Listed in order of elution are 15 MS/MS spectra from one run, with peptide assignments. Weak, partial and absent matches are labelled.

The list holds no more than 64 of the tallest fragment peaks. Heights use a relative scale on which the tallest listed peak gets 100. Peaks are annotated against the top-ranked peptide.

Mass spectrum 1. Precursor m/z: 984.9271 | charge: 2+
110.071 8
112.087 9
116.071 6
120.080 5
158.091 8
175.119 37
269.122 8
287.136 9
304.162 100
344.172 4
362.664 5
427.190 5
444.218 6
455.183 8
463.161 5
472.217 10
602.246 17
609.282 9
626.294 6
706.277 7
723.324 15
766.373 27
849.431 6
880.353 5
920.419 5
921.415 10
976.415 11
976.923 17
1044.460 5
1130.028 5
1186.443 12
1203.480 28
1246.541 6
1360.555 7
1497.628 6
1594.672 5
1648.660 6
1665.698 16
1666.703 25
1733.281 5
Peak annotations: y1 +R = 175.119; y2 +E = 304.162; y6 = 766.373; y8 +YD = 1044.460; y9 +W(+15.99) = 1246.541; y11 +HN = 1497.628; b4 = 472.217; b5 +H = 609.282; b6 +N = 723.324; b9 +W(+15.99)YD = 1203.480; b9^2+ = 602.246; b13 = 1665.698; y1-NH3 = 158.091; y2-NH3 = 287.136; b4-NH3 = 455.183; b9-NH3 = 1186.443; b13-NH3 = 1648.660; a4 = 444.218; p-NH3^2+ = 976.415; imm(H) = 110.071; imm(R-NH3) = 112.087; imm(F) = 120.080; p-NH3^2+ iso1 = 976.923; b13 iso1 = 1666.703
Best match: RGEEHNW(+15.99)YDLSFDER - 0.90
Molecular formula: C85H117N25O30
Calculated monoisotopic mass: 1967.8398 Da
Observed mass: 1967.840 Da

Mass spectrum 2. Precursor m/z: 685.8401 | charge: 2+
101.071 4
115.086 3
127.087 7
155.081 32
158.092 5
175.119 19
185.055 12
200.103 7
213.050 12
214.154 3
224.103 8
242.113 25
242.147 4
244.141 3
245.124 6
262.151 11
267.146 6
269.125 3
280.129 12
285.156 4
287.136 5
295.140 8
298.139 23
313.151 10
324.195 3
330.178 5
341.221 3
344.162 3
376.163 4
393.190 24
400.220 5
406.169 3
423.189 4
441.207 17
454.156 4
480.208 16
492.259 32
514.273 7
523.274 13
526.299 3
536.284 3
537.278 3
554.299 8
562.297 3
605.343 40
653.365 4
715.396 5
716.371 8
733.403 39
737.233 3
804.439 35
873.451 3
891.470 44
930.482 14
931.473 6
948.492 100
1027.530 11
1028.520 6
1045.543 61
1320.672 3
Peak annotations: y1 +R = 175.119; y2 +S = 262.151; y3 +M = 393.190; y4 +V = 492.259; y5 +I = 605.343; y6 +Q = 733.403; y7 +A = 804.439; y8 +S = 891.470; y9 +G = 948.492; y10 +P = 1045.543; y10^2+ = 523.274; b2 +D(-18.01)D = 213.050; b4 +LP = 423.189; b5 +G = 480.208; y1-NH3 = 158.092; y2-H2O = 244.141; y2-NH3 = 245.124; y3-NH3 = 376.163; y6-H2O = 715.396; y6-NH3 = 716.371; y9-H2O = 930.482; y9-NH3 = 931.473; y10-H2O = 1027.530; y10-NH3 = 1028.520; y10-H2O^2+ = 514.273; a2 = 185.055; a3 = 298.139; internal PG-CO = 127.087; internal PG = 155.081; internal AQ = 200.103; internal QI-CO = 214.154; internal PGS-H2O = 224.103; internal PGS = 242.113; internal QI = 242.147; internal SAQ-H2O = 269.125; internal SAQ = 287.136; internal PGSA = 313.151; internal SAQI = 400.220; internal PGSAQ = 441.207; imm(Q) = 101.071
Best match: D(-18.01)DLPGSAQIVMSR - 0.45; or DD(-18.01)LPGSAQIVMSR - 0.45
Protein's organism: Haloferax volcanii
Observed mass: 1369.666 Da

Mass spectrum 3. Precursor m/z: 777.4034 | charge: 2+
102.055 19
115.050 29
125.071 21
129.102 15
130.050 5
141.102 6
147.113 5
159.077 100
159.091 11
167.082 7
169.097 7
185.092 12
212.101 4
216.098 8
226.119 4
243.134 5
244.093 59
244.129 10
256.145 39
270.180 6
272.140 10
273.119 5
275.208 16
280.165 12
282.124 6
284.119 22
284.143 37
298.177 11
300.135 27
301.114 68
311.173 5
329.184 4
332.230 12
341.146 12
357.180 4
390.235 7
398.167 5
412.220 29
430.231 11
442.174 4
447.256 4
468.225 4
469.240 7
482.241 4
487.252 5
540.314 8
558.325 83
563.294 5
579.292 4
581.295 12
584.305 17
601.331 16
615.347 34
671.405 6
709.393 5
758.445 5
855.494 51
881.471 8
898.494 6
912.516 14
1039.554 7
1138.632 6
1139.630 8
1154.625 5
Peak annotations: y1 +K = 147.113; y2 +K = 275.208; y3 +D = 390.235; y5 +PA = 558.325; y6 +I = 671.405; y7 +S = 758.445; y8 +P = 855.494; y10 +PW = 1138.632; y1-H2O = 129.102; y5-H2O = 540.314; imm(E) = 102.055; imm(W) = 159.091; y10 iso1 = 1139.630
Best match: DGELPWPSIPADKK via the M+1 peak - 0.99
Molecular formula: C71H109N17O22
Calculated monoisotopic mass: 1551.7933 Da
Protein's organism: Haloferax volcanii
Observed mass: 1552.792 Da (M+1 peak)

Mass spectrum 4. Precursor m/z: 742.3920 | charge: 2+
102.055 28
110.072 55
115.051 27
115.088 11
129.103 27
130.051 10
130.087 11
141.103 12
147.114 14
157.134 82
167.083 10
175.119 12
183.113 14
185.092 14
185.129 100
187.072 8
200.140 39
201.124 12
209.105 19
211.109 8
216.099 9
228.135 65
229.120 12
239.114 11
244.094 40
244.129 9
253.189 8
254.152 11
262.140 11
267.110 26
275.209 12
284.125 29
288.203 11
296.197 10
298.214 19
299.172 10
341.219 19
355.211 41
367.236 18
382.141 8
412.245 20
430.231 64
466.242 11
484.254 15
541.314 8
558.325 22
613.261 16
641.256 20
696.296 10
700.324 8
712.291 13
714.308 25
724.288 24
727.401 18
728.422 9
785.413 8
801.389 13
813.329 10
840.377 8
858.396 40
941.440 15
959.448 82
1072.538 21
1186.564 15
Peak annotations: y1 +K = 147.114; y3 +HA = 355.211; y4 +E = 484.254; y6 +TD = 700.324; y7 +T = 801.389; y8 +G = 858.396; y9 +T = 959.448; y10 +I = 1072.538; y11 +N = 1186.564; b2 +AL = 185.129; b3 +L = 298.214; y1-H2O = 129.103; y1-NH3 = 130.087; y2-H2O = 200.140; y2-NH3 = 201.124; y4-H2O = 466.242; y8-H2O = 840.377; y9-H2O = 941.440; a2 = 157.134; internal HA = 209.105; internal LN = 228.135; internal EH-CO = 239.114; internal EH = 267.110; internal LLN = 341.219; internal DEH = 382.141; imm(E) = 102.055; imm(H) = 110.072
Best match: ALLNITGTTDEHAK - 0.99
Molecular formula: C63H106N18O23
Calculated monoisotopic mass: 1482.7678 Da
Observed mass: 1482.769 Da
Cleavage: one end was not made by the enzyme

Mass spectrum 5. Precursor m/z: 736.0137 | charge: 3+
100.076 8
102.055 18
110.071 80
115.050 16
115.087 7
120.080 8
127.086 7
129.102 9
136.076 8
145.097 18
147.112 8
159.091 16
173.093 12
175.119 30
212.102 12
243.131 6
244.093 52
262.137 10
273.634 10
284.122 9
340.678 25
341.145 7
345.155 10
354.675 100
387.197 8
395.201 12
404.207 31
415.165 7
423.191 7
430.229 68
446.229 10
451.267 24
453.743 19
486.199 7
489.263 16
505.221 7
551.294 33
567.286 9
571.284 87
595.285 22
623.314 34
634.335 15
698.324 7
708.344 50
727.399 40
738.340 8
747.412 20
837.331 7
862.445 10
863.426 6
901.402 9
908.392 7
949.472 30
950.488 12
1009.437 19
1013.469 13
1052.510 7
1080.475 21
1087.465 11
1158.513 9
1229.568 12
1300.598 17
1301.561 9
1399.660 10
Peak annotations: y1 +R = 175.119; y4 +FTQ = 551.294; y5 +M(+15.99) = 698.324; y8 +SDL = 1013.469; b2 +AT = 173.093; b6 = 595.285; b9 +PW(+15.99)D = 1009.437; b9^2+ = 505.221; b10 +A = 1080.475; y3-NH3 = 387.197; y5-CH4SO = 634.335; y6-CH4SO = 747.412; y7-CH4SO = 862.445; y8-CH4SO = 949.472; b3-H2O = 212.102; a2 = 145.097; a6 = 567.286; internal PW(+15.99)DA = 486.199; imm(E) = 102.055; imm(H) = 110.071; imm(F) = 120.080; imm(W) = 159.091
Best match: ATGVEHPW(+15.99)DAISDLM(+15.99)FTQR - 0.65; or ATGVEHP(+15.99)WDAISDLM(+15.99)FTQR - 0.05; or something else - 0.30
Observed mass: 2205.019 Da

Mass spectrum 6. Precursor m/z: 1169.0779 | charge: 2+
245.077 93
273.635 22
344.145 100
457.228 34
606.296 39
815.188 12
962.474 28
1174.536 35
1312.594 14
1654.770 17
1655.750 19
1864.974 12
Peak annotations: y5 = 606.296; y8 +QLD = 962.474; y10 +PD = 1174.536; y15 = 1654.770; b2 +DE = 245.077; b3 +V = 344.145; b4 +I = 457.228
Best match: DEVILIGATNHPDQLDSAAW(+15.99)R - 0.35; or something else - 0.65
Observed mass: 2336.141 Da

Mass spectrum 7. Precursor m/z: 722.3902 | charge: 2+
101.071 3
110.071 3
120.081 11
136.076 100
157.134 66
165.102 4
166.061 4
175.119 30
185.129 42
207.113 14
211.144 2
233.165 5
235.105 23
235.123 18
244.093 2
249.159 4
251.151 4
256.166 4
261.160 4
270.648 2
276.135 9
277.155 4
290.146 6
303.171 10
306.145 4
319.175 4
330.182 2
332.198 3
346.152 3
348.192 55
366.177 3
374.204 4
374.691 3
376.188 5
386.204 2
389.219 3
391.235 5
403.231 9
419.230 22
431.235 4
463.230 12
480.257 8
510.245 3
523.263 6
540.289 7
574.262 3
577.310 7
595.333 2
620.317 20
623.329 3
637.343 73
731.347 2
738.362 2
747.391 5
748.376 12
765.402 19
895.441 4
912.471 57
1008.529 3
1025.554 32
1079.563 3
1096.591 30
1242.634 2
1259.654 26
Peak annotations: y1 +R = 175.119; y2 +D = 290.146; y3 +L = 403.231; y4 +H = 540.289; y5 +P = 637.343; y6 +Q = 765.402; y7 +F = 912.471; y8 +L = 1025.554; y9 +A = 1096.591; y10 +Y = 1259.654; b2 +AI = 185.129; b3 +Y = 348.192; b4 +A = 419.230; y3-NH3 = 386.204; y4-NH3 = 523.263; y5-NH3 = 620.317; y6-H2O = 747.391; y6-NH3 = 748.376; y6-NH3^2+ = 374.691; y7-NH3 = 895.441; y8-NH3 = 1008.529; y9-NH3 = 1079.563; y10-NH3 = 1242.634; b3-H2O = 330.182; a2 = 157.134; a4 = 391.235; internal LF-CO = 233.165; internal IY-CO = 249.159; internal HL = 251.151; internal LF = 261.160; internal FQ = 276.135; internal IY = 277.155; internal ALF = 332.198; internal HLD = 366.177; internal LFQ = 389.219; internal PHLD = 463.230; internal FQPH = 510.245; imm(Q) = 101.071; imm(H) = 110.071; imm(F) = 120.081; imm(Y) = 136.076
Best match: AIYALFQPHLDR - 0.99
Molecular formula: C68H102N18O17
Calculated monoisotopic mass: 1442.7670 Da
Protein's organism: Haloferax volcanii
Observed mass: 1442.766 Da
Cleavage: one end was not made by the enzyme

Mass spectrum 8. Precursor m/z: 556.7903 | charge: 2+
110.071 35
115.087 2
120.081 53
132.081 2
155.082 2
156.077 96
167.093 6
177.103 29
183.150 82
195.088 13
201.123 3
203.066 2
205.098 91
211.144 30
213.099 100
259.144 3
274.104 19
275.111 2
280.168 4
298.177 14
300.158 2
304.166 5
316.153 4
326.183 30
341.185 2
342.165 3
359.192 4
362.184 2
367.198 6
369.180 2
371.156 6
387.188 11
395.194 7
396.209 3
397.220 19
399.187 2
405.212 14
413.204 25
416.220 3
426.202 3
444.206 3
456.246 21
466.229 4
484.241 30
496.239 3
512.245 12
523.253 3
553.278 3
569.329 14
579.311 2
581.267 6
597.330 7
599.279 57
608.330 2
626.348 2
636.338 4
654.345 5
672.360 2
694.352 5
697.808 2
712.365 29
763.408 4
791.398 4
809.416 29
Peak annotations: y1 +H = 156.077; y2 +G = 213.099; y3 +L = 326.183; y4 +A = 397.220; y5 +D = 512.245; y6 +S = 599.279; y7 +L = 712.365; y8 +P = 809.416; y8^2+ = 405.212; b2 +FG = 205.098; b3 +V = 304.166; y2-H2O = 195.088; y6-H2O = 581.267; y7-H2O = 694.352; y8-H2O^2+ = 396.209; a2 = 177.103; internal PL-CO = 183.150; internal LS = 201.123; internal SD = 203.066; internal PL = 211.144; internal SDA = 274.104; internal PLS-H2O = 280.168; internal PLS = 298.177; internal DAL = 300.158; internal LSD = 316.153; internal LSDA = 387.188; internal PLSD = 413.204; internal PLSDA = 484.241; imm(H) = 110.071; imm(F) = 120.081
Best match: FGVPLSDALGH - 0.99
Molecular formula: C51H77N13O15
Calculated monoisotopic mass: 1111.5662 Da
Observed mass: 1111.566 Da
Cleavage: one end was not made by the enzyme

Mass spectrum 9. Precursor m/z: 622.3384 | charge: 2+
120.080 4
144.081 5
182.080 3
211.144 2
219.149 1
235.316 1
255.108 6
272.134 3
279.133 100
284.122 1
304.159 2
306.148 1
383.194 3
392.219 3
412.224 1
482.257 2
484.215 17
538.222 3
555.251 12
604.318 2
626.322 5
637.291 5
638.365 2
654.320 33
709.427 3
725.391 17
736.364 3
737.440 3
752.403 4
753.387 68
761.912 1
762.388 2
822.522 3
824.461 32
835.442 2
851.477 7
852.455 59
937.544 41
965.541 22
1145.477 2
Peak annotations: y1 +Y = 182.080; y2 +P = 279.133; y3 +L = 392.219; b2 +DR = 272.134; b4 +PD = 484.215; b5 +A = 555.251; b6 +V = 654.320; b7 +V = 753.387; b8 +V = 852.455; b9 +L = 965.541; b2-NH3 = 255.108; b5-NH3 = 538.222; b6-NH3 = 637.291; b7-NH3 = 736.364; a6 = 626.322; a7 = 725.391; a8 = 824.461; a9 = 937.544; internal LP = 211.144; internal PDA = 284.122; internal PDAV = 383.194; internal PDAVV = 482.257
Best match: DRPDAVVVLPY - 0.99
Molecular formula: C57H90N14O17
Calculated monoisotopic mass: 1242.6608 Da
Observed mass: 1242.662 Da
Cleavage: one end was not made by the enzyme

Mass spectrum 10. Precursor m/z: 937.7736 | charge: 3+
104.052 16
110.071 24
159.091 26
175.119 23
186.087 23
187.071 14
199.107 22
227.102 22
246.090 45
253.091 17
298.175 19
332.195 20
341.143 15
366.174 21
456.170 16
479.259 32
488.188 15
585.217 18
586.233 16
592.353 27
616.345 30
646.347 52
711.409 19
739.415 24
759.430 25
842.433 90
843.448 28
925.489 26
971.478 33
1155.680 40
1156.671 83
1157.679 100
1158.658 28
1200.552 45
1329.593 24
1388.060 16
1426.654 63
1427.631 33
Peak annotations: y1 +R = 175.119; y6 = 616.345; y8 +PE = 842.433; y9 +E = 971.478; y12 +GGD = 1200.552; y13 +E = 1329.593; y14 +P = 1426.654; b4 = 479.259; b5 +L = 592.353; b6 +F = 739.415; b7 +W = 925.489; internal EG = 187.071; internal PE-CO = 199.107; internal PE = 227.102; internal NM = 246.090; internal HD = 253.091; internal PEGG = 341.143; internal LHD = 366.174; internal PEGGD = 456.170; internal PEGGDE = 585.217; imm(M) = 104.052; imm(H) = 110.071; imm(W) = 159.091
Best match: ILHDLFWQNMSPEGGDEPEGALAER - 0.90
Molecular formula: C123H183N33O41S
Calculated monoisotopic mass: 2810.2970 Da
Observed mass: 2810.299 Da
Cleavage: one end was not made by the enzyme

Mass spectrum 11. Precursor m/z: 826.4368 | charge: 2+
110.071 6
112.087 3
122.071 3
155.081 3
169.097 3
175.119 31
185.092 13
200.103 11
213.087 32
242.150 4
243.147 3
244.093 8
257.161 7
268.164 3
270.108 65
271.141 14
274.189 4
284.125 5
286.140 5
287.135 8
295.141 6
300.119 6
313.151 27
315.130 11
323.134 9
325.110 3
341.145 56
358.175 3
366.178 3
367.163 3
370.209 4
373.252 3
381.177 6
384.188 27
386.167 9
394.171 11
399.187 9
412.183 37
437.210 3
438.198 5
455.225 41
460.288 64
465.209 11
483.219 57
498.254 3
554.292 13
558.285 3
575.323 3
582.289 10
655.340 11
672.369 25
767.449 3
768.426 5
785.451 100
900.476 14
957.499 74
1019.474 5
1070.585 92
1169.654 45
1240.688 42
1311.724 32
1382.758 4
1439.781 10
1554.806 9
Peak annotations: y1 +R = 175.119; y2 +V = 274.189; y3 +V = 373.252; y4 +S = 460.288; y6 +PD = 672.369; y7 +L = 785.451; y8 +D = 900.476; y9 +G = 957.499; y10 +L = 1070.585; y11 +V = 1169.654; y12 +A = 1240.688; y13 +A = 1311.724; y14 +A = 1382.758; y15 +G = 1439.781; y16 +D = 1554.806; b2 +PD = 213.087; b3 +G = 270.108; b4 +A = 341.145; b5 +A = 412.183; b6 +A = 483.219; b7 +V = 582.289; y2-NH3 = 257.161; y5-NH3 = 558.285; y6-NH3 = 655.340; y7-NH3 = 768.426; b4-H2O = 323.134; b5-H2O = 394.171; b6-H2O = 465.209; a2 = 185.092; a4 = 313.151; a5 = 384.188; a6 = 455.225; a7 = 554.292; internal GAA = 200.103; internal AAV = 242.150; internal DGA = 244.093; internal GAAA = 271.141; internal LGD = 286.140; internal PDS = 300.119; internal DGAA = 315.130; internal PDSV = 399.187; internal PDSVV = 498.254; imm(R-NH3) = 112.087
Best match: PDGAAAVLGDLPDSVVR - 0.99
Molecular formula: C71H118N20O25
Calculated monoisotopic mass: 1650.8577 Da
Observed mass: 1650.859 Da
Cleavage: one end was not made by the enzyme

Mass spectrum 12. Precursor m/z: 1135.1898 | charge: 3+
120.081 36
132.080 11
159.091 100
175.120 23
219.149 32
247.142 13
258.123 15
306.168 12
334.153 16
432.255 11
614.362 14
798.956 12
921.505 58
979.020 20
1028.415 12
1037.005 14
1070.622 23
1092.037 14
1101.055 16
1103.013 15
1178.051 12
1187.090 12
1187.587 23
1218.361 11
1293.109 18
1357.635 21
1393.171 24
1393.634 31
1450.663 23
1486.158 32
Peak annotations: y1 +R = 175.120; y4 +SVA = 432.255; y10 = 1070.622; y15^2+ = 798.956; y18^2+ +SSA = 921.505; y19^2+ +D = 979.020; y21^2+ +ED = 1101.055; y23^2+ +GD = 1187.090; y25^2+ +D(-18.01)D = 1293.109; y26^2+ +E = 1357.635; y28^2+ +DA = 1450.663; y29^2+ +A = 1486.158; b2 +VF = 247.142; y21-H2O^2+ = 1092.037; a2 = 219.149; internal WA = 258.123; internal FW = 334.153; imm(F) = 120.081; imm(W) = 159.091; y23^2+ iso1 = 1187.587
Best match: VFWADAED(-18.01)DGDEDDSSAAGIERPLVVTESVAR - 0.15; or VFWADAEDD(-18.01)GDEDDSSAAGIERPLVVTESVAR - 0.15; or something else - 0.70
Observed mass: 3402.548 Da

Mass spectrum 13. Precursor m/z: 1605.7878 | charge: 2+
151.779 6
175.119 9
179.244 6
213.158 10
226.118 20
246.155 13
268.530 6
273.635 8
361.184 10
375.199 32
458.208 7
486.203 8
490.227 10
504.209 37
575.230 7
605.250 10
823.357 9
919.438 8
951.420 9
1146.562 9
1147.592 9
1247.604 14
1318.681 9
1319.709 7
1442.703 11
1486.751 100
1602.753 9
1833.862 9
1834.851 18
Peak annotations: y1 +R = 175.119; y2 +A = 246.155; y3 +E = 375.199; y4 +D = 490.227; y9 = 919.438; y12 +GGL = 1146.562; y13 +T = 1247.604; y14 +A = 1318.681; y16 +PA = 1486.751; y19 +TMD = 1833.862; b2 +LV = 213.158; internal PGA = 226.118; internal PGAYD = 504.209; y19 iso1 = 1834.851
Best match: LVTPGAYDYGVQITMDPAATGGLSGATLDEAR - 0.90
Molecular formula: C139H220N36O49S
Calculated monoisotopic mass: 3209.5551 Da
Observed mass: 3209.561 Da
Cleavage: one end was not made by the enzyme

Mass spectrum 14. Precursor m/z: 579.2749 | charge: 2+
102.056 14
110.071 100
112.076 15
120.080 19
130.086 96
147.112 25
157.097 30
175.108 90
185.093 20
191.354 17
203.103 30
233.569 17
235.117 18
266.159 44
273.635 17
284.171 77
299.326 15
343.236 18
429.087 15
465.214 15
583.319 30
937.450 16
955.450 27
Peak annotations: y1 +K = 147.112; y2 +H = 284.171; y5 +GEI = 583.319; y8 +DQE = 955.450; b2 +TT = 203.103; y1-NH3 = 130.086; y2-H2O = 266.159; y8-H2O = 937.450; b2-H2O = 185.093; a2 = 175.108; imm(E) = 102.056; imm(H) = 110.071
Best match: TTDQEGEIHK - 0.75; or something else - 0.25
Observed mass: 1156.535 Da

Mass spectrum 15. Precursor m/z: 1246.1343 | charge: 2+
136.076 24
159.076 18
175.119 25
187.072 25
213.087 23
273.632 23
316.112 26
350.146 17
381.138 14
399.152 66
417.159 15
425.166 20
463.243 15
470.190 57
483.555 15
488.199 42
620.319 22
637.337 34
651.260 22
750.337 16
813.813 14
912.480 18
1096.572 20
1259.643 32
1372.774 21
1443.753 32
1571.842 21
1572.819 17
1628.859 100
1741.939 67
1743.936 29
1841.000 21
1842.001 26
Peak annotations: y1 +R = 175.119; y5 = 637.337; y7 +FQ = 912.480; y9 +AL = 1096.572; y10 +Y = 1259.643; y12 +AI = 1443.753; y14 +GA = 1571.842; y15 +G = 1628.859; y16 +I = 1741.939; y17 +V = 1841.000; b2 +DA = 187.072; b3 +E = 316.112; b4 +T = 417.159; b5 +A = 488.199; b6 +Y = 651.260; b7 +V = 750.337; y5-NH3 = 620.319; b4-H2O = 399.152; b5-H2O = 470.190; a2 = 159.076; imm(Y) = 136.076; y17 iso1 = 1842.001
Best match: DAETAYVIGGAAIYALFQPHLDR - 0.99
Molecular formula: C114H171N29O34
Calculated monoisotopic mass: 2490.2543 Da
Protein's organism: Haloferax volcanii
Observed mass: 2490.254 Da
Cleavage: one end was not made by the enzyme

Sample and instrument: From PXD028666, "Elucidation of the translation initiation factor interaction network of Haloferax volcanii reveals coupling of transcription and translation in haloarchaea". In terms of species, the sample is from Haloferax volcanii. Nickel-chelating Sepharose affinity eluates dialyzed, trypsin digested, C18 desalted; nanoLC on 50 cm C18 column, Orbitrap Velos Pro, data-dependent CID or HCD MS/MS; Proteome Discoverer SEQUEST search. Sample details: material: cytoplasmic extract, nickel affinity eluate; extract: His6-tag co-affinity isolation, tryptic digest. The peptides come from proteins digested with trypsin. Fragmentation by HCD; spectra measured on LTQ Orbitrap Velos.